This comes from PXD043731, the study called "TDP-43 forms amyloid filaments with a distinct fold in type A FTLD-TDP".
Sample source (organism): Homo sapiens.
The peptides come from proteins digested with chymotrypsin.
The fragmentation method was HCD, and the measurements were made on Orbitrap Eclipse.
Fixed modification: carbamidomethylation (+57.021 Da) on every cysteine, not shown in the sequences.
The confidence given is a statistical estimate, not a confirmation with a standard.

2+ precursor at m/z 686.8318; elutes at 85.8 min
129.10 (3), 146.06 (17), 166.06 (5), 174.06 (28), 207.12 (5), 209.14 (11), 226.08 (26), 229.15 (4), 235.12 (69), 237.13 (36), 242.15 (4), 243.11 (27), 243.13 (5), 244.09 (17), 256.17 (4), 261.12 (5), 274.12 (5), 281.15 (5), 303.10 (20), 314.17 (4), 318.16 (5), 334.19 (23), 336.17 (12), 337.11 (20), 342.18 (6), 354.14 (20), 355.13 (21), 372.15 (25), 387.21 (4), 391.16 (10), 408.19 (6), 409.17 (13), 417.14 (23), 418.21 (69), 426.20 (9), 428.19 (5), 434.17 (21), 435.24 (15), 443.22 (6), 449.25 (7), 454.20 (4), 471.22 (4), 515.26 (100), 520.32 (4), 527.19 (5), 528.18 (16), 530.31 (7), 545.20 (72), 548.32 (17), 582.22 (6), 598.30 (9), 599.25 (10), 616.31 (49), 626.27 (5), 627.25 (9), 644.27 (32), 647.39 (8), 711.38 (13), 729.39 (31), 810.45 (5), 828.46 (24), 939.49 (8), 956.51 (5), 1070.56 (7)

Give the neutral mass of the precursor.
First m/z − 1.00728, then × 2: 1371.649 Da.

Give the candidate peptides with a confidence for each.
(+42.01)-MENQVLTPHVY
P(correct): 99%

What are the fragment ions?
m/z 146.06: a1
m/z 174.06: b1
m/z 207.12: int PH-CO
m/z 209.14: int HV-CO
m/z 226.08: int EN-H2O
m/z 235.12: int PH
m/z 237.13: int HV
m/z 243.11: int NQ
m/z 244.09: int EN
m/z 281.15: y2
m/z 303.10: b2
m/z 318.16: int TPH-H2O
m/z 334.19: int PHV
m/z 336.17: int TPH
m/z 342.18: int NQV
m/z 354.14: int ENQ-H2O
m/z 372.15: int ENQ
m/z 417.14: b3
m/z 418.21: y3
m/z 435.24: int TPHV
m/z 449.25: int LTPH
m/z 471.22: int ENQV
m/z 515.26: y4
m/z 527.19: b4-H2O
m/z 528.18: b4-NH3
m/z 545.20: b4
m/z 598.30: y5-H2O
m/z 616.31: y5
m/z 627.25: b5-NH3
m/z 644.27: b5
m/z 711.38: y6-H2O
m/z 729.39: y6
m/z 810.45: y7-H2O
m/z 828.46: y7
m/z 939.49: y8-NH3
m/z 956.51: y8
m/z 1070.56: y9